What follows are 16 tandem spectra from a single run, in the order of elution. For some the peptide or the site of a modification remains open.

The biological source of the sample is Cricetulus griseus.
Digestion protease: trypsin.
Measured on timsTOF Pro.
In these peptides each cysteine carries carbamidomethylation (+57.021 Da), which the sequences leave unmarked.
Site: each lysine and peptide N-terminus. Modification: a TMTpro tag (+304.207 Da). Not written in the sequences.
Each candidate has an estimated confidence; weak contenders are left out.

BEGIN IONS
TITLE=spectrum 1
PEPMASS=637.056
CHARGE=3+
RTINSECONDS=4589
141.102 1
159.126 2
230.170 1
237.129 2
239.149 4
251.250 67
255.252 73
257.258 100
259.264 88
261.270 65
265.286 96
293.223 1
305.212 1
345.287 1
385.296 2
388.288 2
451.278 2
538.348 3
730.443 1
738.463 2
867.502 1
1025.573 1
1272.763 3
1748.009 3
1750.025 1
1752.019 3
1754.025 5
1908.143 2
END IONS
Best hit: FKGTETVSK
How sure: fairly high
Peak assignments: 305.212 tag ion | 538.348 y2 | 738.463 y4 | 867.502 y5 | 1025.573 y7

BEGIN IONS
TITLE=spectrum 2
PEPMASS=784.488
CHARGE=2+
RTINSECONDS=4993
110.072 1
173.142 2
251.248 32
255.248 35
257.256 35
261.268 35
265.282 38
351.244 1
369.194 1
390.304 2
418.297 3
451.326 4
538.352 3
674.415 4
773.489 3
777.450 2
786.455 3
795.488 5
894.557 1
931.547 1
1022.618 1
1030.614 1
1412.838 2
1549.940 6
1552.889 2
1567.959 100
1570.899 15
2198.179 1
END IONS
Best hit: LQQVGTVSK
How sure: fairly high
Peak assignments: 390.304 a1 | 418.297 b1 | 451.326 y1 | 538.352 y2 | 674.415 b3 | 773.489 b4 | 795.488 y5 | 894.557 y6 | 931.547 b6 | 1022.618 y7 | 1030.614 b7 | 1567.959 precursor

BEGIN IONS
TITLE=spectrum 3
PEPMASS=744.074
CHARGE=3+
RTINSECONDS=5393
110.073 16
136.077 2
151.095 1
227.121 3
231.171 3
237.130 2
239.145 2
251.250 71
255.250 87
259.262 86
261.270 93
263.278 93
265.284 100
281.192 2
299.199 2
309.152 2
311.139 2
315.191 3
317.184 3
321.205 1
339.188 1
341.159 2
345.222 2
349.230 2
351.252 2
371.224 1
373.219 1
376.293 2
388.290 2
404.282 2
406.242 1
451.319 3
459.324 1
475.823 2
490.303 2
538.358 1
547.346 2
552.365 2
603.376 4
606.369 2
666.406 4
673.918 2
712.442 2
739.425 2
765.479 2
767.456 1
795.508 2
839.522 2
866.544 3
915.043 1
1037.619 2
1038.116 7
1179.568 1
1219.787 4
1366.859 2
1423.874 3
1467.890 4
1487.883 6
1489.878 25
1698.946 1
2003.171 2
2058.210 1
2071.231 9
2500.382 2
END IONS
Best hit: QGIHVLVSTSNASSLEGAR
How sure: low
Peak assignments: 110.073 Imm-H | 490.303 b2 | 603.376 b3 | 839.522 b5 | 1179.568 y12

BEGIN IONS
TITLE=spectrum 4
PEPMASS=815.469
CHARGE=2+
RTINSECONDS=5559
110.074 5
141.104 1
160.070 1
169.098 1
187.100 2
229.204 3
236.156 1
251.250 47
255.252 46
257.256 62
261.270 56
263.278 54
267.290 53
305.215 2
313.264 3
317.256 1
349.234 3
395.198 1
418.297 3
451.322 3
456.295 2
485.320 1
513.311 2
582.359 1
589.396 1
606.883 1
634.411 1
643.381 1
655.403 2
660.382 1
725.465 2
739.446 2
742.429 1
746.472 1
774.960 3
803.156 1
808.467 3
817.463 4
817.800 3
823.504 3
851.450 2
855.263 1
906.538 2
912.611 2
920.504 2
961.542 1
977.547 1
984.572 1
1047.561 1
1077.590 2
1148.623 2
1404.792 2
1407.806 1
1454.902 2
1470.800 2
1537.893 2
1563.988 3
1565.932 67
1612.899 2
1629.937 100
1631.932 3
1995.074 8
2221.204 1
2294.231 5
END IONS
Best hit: IAGNM(+15.99)GLAMK
How sure: fairly high
Peak assignments: 305.215 tag ion | 418.297 b1 | 451.322 y1 | 582.359 y2 | 643.381 b4-NH3 | 823.504 y5 | 906.538 y6-CH4SO | 977.547 b7 | 1629.937 precursor

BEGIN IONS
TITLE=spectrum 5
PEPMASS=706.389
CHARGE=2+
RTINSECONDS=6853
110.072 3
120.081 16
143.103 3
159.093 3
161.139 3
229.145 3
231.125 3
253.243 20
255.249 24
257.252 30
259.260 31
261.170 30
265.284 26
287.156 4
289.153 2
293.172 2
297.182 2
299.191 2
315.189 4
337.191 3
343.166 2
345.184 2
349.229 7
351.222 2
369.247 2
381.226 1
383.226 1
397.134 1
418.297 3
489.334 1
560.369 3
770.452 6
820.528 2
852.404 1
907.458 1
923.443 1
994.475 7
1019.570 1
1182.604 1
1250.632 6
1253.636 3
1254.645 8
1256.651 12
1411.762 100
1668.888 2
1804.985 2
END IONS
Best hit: IAAFLQCER
How sure: fairly high
Peak assignments: 120.081 Imm-F | 418.297 b1 | 489.334 b2 | 560.369 b3 | 820.528 b5 | 852.404 y6 | 923.443 y7 | 994.475 y8 | 1411.762 precursor

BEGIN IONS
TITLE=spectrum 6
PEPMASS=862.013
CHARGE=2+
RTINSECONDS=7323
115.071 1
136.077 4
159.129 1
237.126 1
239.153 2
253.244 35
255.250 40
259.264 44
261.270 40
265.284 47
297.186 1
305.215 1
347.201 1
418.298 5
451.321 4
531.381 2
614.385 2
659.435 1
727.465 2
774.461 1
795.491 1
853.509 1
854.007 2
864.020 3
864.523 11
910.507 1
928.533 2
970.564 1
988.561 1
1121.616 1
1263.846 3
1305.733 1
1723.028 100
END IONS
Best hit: LLTYNSLYK
How sure: fairly high
Peak assignments: 136.077 Imm-Y | 305.215 tag ion | 418.298 b1 | 451.321 y1 | 531.381 b2 | 614.385 y2 | 727.465 y3 | 795.491 b4 | 853.509 precursor-NH3(2+) | 854.007 precursor-NH3(2+) M+1 | 928.533 y5 | 1305.733 y8 | 1723.028 precursor

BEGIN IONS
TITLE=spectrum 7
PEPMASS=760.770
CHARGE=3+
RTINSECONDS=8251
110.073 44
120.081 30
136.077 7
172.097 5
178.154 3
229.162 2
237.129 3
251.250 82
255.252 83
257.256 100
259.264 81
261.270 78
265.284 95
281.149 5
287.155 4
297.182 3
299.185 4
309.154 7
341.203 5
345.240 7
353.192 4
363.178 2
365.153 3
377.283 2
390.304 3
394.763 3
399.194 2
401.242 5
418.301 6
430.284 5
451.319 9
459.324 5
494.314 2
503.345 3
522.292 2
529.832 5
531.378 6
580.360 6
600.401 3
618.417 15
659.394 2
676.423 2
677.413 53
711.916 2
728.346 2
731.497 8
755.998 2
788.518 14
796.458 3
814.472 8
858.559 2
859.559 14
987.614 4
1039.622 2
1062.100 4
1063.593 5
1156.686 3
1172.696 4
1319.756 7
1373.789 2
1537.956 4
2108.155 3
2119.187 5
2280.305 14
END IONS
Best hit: LLSLGAQANFFHPEK
How sure: high
Peak assignments: 110.073 Imm-H | 120.081 Imm-F | 390.304 a1 | 418.301 b1 | 451.319 y1 | 531.378 b2 | 580.360 y2 | 600.401 b3-H2O | 618.417 b3 | 659.394 y3-H2O | 677.413 y3 | 731.497 b4 | 788.518 b5 | 796.458 y4-H2O | 814.472 y4 | 859.559 b6 | 987.614 b7 | 1172.696 b9 | 1319.756 b10 | 2280.305 precursor

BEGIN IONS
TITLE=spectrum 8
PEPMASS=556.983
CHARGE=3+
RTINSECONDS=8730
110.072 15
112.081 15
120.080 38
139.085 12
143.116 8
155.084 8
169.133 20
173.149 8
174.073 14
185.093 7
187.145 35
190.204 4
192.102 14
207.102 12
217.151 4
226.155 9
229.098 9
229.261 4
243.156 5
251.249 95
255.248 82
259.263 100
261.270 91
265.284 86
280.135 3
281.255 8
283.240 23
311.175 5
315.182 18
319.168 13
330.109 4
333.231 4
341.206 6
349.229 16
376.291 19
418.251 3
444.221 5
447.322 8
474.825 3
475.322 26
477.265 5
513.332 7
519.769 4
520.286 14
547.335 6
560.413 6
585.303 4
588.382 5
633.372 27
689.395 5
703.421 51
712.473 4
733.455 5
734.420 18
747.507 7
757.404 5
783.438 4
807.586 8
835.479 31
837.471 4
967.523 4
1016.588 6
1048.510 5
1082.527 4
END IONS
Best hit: VALDMTTLTIMR
How sure: high
Peak assignments: 376.291 a1 | 447.322 a2 | 475.322 b2 | 520.286 y4 | 560.413 a3 | 633.372 y5 | 703.421 b4 | 734.420 y6 | 835.479 y7

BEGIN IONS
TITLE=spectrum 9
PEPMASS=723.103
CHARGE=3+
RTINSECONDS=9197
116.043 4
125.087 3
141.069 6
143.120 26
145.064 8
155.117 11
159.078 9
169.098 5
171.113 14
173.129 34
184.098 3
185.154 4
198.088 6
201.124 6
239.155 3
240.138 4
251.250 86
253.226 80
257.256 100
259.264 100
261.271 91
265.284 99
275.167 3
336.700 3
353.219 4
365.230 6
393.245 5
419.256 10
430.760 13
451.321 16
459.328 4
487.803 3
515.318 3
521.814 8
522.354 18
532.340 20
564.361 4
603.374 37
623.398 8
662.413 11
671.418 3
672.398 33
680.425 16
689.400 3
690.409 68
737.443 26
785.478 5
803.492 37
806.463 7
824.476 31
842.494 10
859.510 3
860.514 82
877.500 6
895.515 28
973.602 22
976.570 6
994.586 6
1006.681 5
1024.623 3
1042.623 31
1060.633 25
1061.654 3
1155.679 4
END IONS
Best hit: NLASLGLSLVASGGTAK
How sure: high
Peak assignments: 171.113 internal-LG | 173.129 internal-SL-CO | 201.124 internal-SL | 419.256 b1 | 451.321 y1 | 515.318 b2-NH3 | 522.354 y2 | 532.340 b2 | 603.374 b3 | 623.398 y3 | 662.413 y4-H2O | 672.398 b4-H2O | 680.425 y4 | 690.409 b4 | 737.443 y5 | 785.478 b5-H2O | 803.492 b5 | 806.463 y6-H2O | 824.476 y6 | 842.494 b6-H2O | 860.514 b6 | 877.500 y7-H2O | 895.515 y7 | 973.602 b7 | 976.570 y8-H2O | 994.586 y8 | 1042.623 b8-H2O | 1060.633 b8

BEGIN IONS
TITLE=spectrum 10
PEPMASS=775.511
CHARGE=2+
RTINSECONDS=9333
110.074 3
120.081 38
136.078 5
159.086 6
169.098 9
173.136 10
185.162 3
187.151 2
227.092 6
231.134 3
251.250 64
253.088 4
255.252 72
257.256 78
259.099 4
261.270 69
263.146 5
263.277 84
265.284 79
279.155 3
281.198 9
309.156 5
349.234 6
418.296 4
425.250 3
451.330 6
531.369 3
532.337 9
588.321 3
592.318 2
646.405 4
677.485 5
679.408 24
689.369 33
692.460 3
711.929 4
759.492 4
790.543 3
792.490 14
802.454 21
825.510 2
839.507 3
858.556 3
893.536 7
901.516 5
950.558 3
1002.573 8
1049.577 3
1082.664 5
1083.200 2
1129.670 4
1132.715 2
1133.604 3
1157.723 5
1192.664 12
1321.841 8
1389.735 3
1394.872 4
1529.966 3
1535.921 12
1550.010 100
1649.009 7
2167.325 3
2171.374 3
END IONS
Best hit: LRQRLQK
How sure: low
Competing matches: IIDLVLQK [very low]
Peak assignments (top candidate): 418.296 b1 | 692.460 y3 | 858.556 b4 | 1082.664 b6-NH3 | 1132.715 y6 | 1550.010 precursor

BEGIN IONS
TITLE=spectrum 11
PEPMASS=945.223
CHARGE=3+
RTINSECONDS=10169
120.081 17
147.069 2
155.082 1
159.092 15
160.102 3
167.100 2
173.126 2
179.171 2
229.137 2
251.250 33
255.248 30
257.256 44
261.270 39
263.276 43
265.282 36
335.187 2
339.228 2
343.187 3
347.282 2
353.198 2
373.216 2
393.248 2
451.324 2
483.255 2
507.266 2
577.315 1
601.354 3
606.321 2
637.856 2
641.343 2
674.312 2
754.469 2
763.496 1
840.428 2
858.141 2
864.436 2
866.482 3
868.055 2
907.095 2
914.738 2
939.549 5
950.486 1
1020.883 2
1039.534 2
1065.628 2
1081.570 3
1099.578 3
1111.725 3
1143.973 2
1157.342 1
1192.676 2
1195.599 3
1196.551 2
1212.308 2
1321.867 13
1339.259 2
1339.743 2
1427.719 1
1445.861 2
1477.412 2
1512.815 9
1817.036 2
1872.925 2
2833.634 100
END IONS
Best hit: GNEFLFSNLWPLLDKK
How sure: fairly high
Peak assignments: 120.081 Imm-F | 159.092 Imm-W | 451.324 y1 | 577.315 a3 | 754.469 y7(2+) | 868.055 y9(2+) | 939.549 precursor-NH3(3+) | 1081.570 b7-H2O | 1099.578 b7 | 1111.725 y4 | 1195.599 b8-H2O | 1321.867 y6 | 2833.634 precursor

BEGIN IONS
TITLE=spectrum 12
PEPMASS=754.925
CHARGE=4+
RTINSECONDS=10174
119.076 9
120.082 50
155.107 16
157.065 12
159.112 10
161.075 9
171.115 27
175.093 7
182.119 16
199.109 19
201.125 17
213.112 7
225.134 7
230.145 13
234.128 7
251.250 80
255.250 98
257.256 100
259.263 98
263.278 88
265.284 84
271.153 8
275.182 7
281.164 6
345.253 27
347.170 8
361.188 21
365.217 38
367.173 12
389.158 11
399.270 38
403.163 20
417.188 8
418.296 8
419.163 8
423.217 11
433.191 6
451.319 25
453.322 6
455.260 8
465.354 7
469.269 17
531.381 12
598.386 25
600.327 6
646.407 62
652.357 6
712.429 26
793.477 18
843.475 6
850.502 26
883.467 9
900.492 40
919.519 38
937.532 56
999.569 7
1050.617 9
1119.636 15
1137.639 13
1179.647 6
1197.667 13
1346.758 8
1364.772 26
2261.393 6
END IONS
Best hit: LLNFGSLSNLQVTQPTVGMNFK
How sure: fairly high
Peak assignments: 120.082 Imm-F | 418.296 b1 | 451.319 y1 | 531.381 b2 | 598.386 y2 | 712.429 y3 | 843.475 y4 | 883.467 y5-NH3 | 900.492 y5 | 919.519 b6-NH3 | 999.569 y6 | 1119.636 b8-NH3 | 1179.647 y8-H2O | 1197.667 y8 | 1346.758 b10-NH3

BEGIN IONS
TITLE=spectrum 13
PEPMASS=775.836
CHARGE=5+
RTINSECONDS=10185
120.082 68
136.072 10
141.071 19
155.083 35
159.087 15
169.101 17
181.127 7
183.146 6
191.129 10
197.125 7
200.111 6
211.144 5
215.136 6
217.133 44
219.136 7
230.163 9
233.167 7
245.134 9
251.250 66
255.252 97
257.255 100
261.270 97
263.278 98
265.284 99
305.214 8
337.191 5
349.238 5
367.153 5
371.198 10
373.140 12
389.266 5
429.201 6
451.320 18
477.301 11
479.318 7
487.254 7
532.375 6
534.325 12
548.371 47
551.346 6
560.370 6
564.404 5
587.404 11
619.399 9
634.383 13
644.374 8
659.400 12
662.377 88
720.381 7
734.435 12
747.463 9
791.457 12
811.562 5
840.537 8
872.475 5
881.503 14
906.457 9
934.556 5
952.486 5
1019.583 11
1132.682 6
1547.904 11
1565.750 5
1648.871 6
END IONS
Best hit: TAGQLPFLEGEIFDSVKPGLSAFADQPK
How sure: fairly high
Peak assignments: 120.082 Imm-F | 305.214 tag ion | 429.201 internal-LEGE | 451.320 y1 | 477.301 b2 | 487.254 internal-PFLE | 534.325 b3 | 548.371 y2 | 634.383 a4 | 644.374 b4-H2O | 659.400 y3-NH3 | 662.377 b4 | 734.435 internal-DSVK | 791.457 y4 | 1019.583 b7 | 1132.682 b8

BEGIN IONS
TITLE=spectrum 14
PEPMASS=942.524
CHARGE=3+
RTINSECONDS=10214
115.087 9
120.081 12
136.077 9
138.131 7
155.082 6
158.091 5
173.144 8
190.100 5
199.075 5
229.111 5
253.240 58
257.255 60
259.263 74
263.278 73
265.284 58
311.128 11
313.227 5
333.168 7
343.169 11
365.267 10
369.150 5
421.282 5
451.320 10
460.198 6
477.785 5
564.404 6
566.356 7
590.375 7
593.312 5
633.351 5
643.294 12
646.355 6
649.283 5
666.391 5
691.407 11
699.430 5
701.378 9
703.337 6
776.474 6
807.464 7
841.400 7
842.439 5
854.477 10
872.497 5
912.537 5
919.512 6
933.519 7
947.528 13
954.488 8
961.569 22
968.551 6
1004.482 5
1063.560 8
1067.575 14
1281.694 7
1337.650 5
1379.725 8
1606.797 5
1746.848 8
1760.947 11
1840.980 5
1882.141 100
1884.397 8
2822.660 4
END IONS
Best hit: TALSVGGAPCTVLNIILDCDK
How sure: fairly high
Peak assignments: 451.320 y1 | 566.356 y2 | 590.375 b3 | 776.474 b5 | 841.400 y4 | 954.488 y5 | 961.569 b8 | 1067.575 y6

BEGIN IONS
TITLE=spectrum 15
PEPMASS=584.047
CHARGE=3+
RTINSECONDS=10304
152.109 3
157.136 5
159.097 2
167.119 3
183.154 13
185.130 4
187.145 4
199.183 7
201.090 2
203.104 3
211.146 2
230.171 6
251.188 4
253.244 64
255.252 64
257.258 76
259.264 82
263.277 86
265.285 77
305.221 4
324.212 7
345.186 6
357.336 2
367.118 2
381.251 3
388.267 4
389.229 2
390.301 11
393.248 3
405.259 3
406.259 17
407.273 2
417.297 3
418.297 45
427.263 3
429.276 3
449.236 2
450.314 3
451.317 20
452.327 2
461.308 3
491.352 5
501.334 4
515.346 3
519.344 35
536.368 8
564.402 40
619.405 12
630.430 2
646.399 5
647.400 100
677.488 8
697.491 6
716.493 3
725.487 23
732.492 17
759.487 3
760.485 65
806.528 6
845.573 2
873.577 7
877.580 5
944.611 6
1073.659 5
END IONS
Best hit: TLQLLAEILK
How sure: high
Peak assignments: 406.259 b1 | 451.317 y1 | 491.352 a2 | 501.334 b2-H2O | 519.344 b2 | 564.402 y2 | 619.405 a3 | 647.400 b3 | 677.488 y3 | 732.492 a4 | 760.485 b4 | 806.528 y4 | 845.573 a5 | 873.577 b5 | 877.580 y5 | 944.611 b6 | 1073.659 b7

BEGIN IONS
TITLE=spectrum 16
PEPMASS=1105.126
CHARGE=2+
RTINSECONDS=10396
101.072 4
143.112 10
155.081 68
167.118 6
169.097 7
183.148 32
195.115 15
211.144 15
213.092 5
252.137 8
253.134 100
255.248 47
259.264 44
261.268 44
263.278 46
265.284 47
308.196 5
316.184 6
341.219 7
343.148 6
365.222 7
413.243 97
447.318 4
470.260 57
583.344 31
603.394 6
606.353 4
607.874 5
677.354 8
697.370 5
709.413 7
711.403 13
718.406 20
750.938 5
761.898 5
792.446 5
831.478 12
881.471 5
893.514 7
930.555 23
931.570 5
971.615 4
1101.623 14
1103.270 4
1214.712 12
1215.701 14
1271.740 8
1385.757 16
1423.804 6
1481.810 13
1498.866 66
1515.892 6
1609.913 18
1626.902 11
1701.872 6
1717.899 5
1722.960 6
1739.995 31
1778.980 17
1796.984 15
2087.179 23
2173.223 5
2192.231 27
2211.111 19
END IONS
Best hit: GLQDLVNGLGNLQLGPPLS
How sure: high
Peak assignments: 101.072 Imm-Q | 155.081 internal-GP | 183.148 internal-PL-CO | 211.144 internal-PL | 308.196 internal-PPL | 316.184 y3 | 413.243 y4 | 447.318 a2 | 470.260 y5 | 583.344 y6 | 711.403 y7 | 718.406 b4 | 831.478 b5 | 930.555 b6 | 1101.623 b8 | 1214.712 b9 | 1271.740 b10 | 1385.757 b11 | 1481.810 b12-NH3 | 1498.866 b12 | 1609.913 b13-NH3 | 1626.902 b13 | 1717.899 y17-NH3 | 1722.960 b14-NH3 | 1739.995 b14 | 1778.980 b15-H2O | 1796.984 b15 | 2087.179 b18-NH3